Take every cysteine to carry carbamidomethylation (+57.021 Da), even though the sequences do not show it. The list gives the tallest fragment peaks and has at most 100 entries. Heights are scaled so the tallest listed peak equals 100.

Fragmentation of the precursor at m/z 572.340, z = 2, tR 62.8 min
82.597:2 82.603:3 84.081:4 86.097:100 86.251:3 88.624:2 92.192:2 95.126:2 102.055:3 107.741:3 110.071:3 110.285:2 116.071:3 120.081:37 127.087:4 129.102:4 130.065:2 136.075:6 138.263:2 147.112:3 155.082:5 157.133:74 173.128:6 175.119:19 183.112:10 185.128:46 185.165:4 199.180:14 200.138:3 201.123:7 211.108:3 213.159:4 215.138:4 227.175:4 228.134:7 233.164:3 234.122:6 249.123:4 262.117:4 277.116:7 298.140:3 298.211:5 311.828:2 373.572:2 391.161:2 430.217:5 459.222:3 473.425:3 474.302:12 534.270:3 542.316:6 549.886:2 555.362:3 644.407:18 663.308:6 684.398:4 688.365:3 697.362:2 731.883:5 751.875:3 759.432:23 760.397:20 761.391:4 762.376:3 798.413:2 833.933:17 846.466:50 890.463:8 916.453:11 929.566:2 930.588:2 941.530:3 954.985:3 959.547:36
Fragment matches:
ion	m/z
y1 +R	175.119
y4 +SLV	474.302
y6 +AV	644.407
y7 +D	759.432
y8 +S	846.466
y9 +L	959.547
b2 +AI	185.128
b3 +L	298.211
y5-H2O	555.362
y9-H2O	941.530
a2	157.133
internal-LS-CO	173.128
internal-LS-H2O	183.112
internal-LV-CO	185.165
internal-IL-CO	199.180
internal-LS	201.123
internal-LV	213.159
internal-IL	227.175
Imm-L/I	86.097
Best candidate: AILSDAVSLVR
Confidence in the match: 0.99
Modifications: none
Chemical formula: C50H90N14O16
Calculated mass: 1142.6659 Da
Explained intensity: 63%
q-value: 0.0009
Precursor neutral mass: 1142.665 Da
Residues whose order the peaks leave open: A1-I2, A6-V7, S8-V10

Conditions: Sample origin: Aspergillus brasiliensis CBS 101740. Conditions of this sample: strain: CBS 101740; material: conidia; treatment: pulsed light; dose: 1.24 J/cm2. enzyme=trypsin. Instrument used: Q Exactive HF.